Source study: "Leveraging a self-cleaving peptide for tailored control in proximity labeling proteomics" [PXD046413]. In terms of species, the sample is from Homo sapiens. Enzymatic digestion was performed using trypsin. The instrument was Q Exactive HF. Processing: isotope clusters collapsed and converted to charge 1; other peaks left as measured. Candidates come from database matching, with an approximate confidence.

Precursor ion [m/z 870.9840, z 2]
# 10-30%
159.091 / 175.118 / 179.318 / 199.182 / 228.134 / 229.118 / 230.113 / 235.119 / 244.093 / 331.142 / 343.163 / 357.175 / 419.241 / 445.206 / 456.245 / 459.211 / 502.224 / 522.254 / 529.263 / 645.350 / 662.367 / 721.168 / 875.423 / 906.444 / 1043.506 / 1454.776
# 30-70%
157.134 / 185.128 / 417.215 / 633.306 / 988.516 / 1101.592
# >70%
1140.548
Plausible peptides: {"ALLNEVIILEDELEK": "90%"}
Mods: none
Molecular formula: C78H133N17O27
Theoretical neutral mass: 1739.9557 Da
Protein: Vezatin (VEZT, Q9HBM0)
Residues: 439-453
Observed mass: 1739.953 Da
Residues the ladder does not order: A1-L2, L3-V6, L9-E10, D11-K15
Annotation: {"a2": 157.13, "b2": 185.13, "LNE internal": 357.18, "LNEV internal": 456.25, "y5": 633.31, "y7": 875.42, "y8": 988.52, "y9": 1101.59}